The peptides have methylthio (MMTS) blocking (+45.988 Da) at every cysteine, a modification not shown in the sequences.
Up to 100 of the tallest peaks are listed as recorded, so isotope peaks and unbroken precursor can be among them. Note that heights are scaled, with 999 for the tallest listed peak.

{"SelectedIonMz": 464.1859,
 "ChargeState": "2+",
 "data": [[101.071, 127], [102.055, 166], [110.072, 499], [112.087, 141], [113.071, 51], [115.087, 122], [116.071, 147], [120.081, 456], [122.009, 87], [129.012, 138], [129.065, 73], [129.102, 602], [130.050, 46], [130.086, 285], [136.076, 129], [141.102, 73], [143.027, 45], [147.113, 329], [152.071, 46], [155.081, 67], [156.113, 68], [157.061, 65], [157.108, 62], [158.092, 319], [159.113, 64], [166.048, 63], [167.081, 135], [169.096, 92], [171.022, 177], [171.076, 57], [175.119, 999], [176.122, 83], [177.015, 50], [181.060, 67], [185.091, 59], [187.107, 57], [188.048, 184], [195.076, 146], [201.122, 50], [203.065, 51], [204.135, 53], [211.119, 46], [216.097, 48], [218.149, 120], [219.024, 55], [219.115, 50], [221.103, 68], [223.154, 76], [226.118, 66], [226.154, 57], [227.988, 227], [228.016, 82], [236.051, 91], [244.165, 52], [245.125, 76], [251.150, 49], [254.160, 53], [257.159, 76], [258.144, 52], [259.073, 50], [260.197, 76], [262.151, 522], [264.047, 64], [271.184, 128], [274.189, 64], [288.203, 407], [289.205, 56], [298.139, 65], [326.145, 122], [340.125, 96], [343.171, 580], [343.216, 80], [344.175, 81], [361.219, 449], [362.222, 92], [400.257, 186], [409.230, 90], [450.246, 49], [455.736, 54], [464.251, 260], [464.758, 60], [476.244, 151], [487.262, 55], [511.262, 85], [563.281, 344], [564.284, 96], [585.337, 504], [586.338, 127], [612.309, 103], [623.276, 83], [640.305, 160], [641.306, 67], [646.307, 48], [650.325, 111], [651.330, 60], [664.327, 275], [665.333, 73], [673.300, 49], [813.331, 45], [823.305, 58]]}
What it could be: {"NCTSDSVR": 0.99}
PTMs: only the fixed ones | Calculated mass: 926.3586 Da | Explained intensity: 25% | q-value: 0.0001 | From protein: Focal adhesion kinase 1 (PTK2, Q05397) | Protein positions: 458-465 | Species: Homo sapiens | Stretches of unproven order: none
Peak assignments: 112.087 (R-NH3 immonium), 157.108 (y1-H2O), 158.092 (y1-NH3), 175.119 (y1), 176.122 (y1 13C), 236.051 (a2), 257.159 (y2-NH3), 264.047 (b2), 274.189 (y2), 361.219 (y3), 362.222 (y3 13C), 476.244 (y4), 563.281 (y5), 564.284 (y5 13C), 646.307 (y6-H2O), 664.327 (y6), 665.333 (y6 13C), 813.331 (y7)

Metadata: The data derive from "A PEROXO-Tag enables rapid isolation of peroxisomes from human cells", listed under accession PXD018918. This one is from Homo sapiens. Sample details: strain: HEK293T; material: whole-cell lysate; extract: none (whole-cell digest); pool: Control-PEROXO and HA-PEROXO cells combined, high pH fractionated. Digested with trypsin. Measurements were performed with Q Exactive HF-X as the instrument.